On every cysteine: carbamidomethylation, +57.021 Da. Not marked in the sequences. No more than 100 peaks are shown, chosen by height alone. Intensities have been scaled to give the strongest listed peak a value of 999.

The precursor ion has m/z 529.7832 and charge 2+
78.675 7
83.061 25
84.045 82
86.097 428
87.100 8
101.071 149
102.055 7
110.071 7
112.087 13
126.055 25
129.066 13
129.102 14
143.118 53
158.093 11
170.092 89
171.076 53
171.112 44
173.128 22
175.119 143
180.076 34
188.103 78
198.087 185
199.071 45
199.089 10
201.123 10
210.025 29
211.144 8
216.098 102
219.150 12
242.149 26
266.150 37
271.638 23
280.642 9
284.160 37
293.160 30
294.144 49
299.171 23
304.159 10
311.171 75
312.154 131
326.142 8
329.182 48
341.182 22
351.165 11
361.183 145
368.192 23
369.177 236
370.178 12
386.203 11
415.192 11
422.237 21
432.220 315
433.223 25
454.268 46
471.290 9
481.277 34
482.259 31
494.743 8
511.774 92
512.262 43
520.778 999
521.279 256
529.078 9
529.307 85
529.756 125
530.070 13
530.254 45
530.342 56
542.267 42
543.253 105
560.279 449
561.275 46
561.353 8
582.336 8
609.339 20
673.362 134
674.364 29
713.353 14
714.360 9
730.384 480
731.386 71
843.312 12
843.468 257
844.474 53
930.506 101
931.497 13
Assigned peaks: y(1) 175.119 | y(2) 304.159 | y(3) 361.183 | y(4) 432.220 | y(5) 560.279 | y(5)++ 280.642 | y(6) 673.362 | y(7) 730.384 | y(8) 843.468 | y(8)++ 422.237 | y(9) 930.506 | b(2) 216.098 | b(3) 329.182 | b(4) 386.203 | y(1)-NH3 158.093 | y(4)-NH3 415.192 | y(5)-H2O 542.267 | y(5)-NH3 543.253 | y(5)-H2O++ 271.638 | y(7)-NH3 713.353 | b(2)-H2O 198.087 | b(2)-NH3 199.071 | b(3)-H2O 311.171 | b(3)-NH3 312.154 | b(4)-H2O 368.192 | b(4)-NH3 369.177 | b(5)-H2O 481.277 | b(5)-NH3 482.259 | b(6)-H2O 609.339 | a(1) 101.071 | a(2) 188.103 | precursor-H2O++ 520.778 | int. AG 129.066 | int. LG-CO 143.118 | int. LG 171.112 | int. SL-CO 173.128 | int. SL 201.123 | int. LQ 242.149 | int. GLQ 299.171 | E-H2O immonium 84.045 | L/I immonium 86.097 | E immonium 102.055 | R-NH3 immonium 112.087 | L/I immonium iso1 87.100 | b(2)-H2O iso1 199.089 | b(4)-NH3 iso1 370.178 | y(4) iso1 433.223 | precursor-H2O++ iso1 521.279 | y(6) iso1 674.364 | y(7)-NH3 iso1 714.360 | y(7) iso1 731.386 | y(8) iso1 844.474
First choice: QSLGLQAGER (prob. 99%)
Intensity explained: 83%; Bonds covered: 9 of 9; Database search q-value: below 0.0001; Source protein: Enterochelin esterase N-terminal domain-containing protein (PA2452, Q9I130); Location: 83-92; Organism: Pseudomonas aeruginosa; Observed mass: 1057.552 Da

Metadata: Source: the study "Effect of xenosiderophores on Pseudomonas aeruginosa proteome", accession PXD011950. The sample originates from Pseudomonas aeruginosa PAO1. Enzyme: trypsin. Tandem mass spectra were obtained on Q Exactive.